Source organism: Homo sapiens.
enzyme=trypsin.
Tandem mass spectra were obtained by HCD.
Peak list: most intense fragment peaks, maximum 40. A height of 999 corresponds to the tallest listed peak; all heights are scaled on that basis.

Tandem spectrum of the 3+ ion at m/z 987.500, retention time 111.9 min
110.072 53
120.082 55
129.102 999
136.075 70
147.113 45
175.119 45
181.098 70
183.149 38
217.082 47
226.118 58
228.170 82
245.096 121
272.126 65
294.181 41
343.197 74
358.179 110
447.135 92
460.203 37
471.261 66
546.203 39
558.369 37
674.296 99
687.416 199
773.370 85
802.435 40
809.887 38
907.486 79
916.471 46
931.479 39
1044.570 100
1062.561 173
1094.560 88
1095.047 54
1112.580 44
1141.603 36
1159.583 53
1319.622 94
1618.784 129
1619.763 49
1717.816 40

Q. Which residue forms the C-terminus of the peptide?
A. Lysine [K].

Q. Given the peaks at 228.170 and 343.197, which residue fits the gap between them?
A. The gap comes to 115.027. The residue that fits is aspartate (D), residue mass 115.027.

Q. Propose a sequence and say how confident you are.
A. VKDTDDVPM(ox)ILVGNKC(cam)DLEDERVVGK
Assignment confidence: 99%
Runners-up: -

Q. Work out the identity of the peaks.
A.
mz,ion
129.10,y1-18
687.42,y6
1062.56,y19-64(2+)
1618.78,y14
358.18,PM(ox)I internal
1044.57,y9
674.30,b6
1319.62,y11
447.14,DTDD internal
1094.56,y19(2+)
773.37,b7
228.17,b2
343.20,b3
471.26,PM(ox)IL internal
1159.58,y10
147.11,y1
802.44,y7
931.48,y8
809.89,y14(2+)
460.20,KDTD internal
558.37,y5
1141.60,y10-18

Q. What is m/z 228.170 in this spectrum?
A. m/z 228.170: b2, the first 2 residues (VK), charge 1+.

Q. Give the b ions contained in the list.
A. b2, b3, b6 and b7.

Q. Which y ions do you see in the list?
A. y1, y5, y6, y7, y8, y9, y10, y11, y14 and y19.

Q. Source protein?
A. Ras-related protein Rap-1b (RAP1B, P61224), residues 103 to 128 (not unique: other genes encoding it, 1).